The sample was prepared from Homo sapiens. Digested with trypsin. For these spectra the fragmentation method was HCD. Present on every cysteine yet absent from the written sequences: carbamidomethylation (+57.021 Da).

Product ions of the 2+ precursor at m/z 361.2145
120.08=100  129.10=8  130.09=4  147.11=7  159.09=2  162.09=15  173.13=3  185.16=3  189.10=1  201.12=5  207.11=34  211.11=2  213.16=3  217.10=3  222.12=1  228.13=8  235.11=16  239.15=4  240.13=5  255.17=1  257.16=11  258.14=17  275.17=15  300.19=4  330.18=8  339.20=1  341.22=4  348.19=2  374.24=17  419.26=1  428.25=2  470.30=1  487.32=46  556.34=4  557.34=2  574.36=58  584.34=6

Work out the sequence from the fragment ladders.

The neutral mass is 720.414 Da for the 2+ precursor at m/z 361.2145.

Starting from water plus a proton (19.018), the y series reads from the C-terminus:
y1 147.11: +128.09 = K
y2 275.17: +128.06 = Q
y3 374.24: +99.07 = V
y4 487.32: +113.08 = L/I
y5 574.36: +87.04 = S
From the last y ion up to MH+: 147.06 = F

b series, read from the N-terminus, starting from a proton (1.007):
b2 235.11: +234.10 = tentatively A + Y, or F + S, or H + P, order unknown
b3 348.19: +113.08 = L/I
Mass difference, last b ion to MH+ minus H2O: 355.22 = unidentified residues

The matched sequence, FSLVQK, has a theoretical mass of 720.417 Da. The steps do not tell L from I, so the letters chosen there are not shown by the ladders.

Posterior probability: 0.98
Fragment matches:
147.11: y1
275.17: y2
374.24: y3
487.32: y4
574.36: y5
235.11: b2
348.19: b3
129.10: y1-H2O
130.09: y1-NH3
257.16: y2-H2O
258.14: y2-NH3
470.30: y4-NH3
556.34: y5-H2O
217.10: b2-H2O
330.18: b3-H2O
207.11: a2
173.13: int SL-CO
185.16: int LV-CO
201.12: int SL
213.16: int LV
228.13: int VQ
300.19: int SLV
341.22: int LVQ
428.25: int SLVQ
120.08: F immonium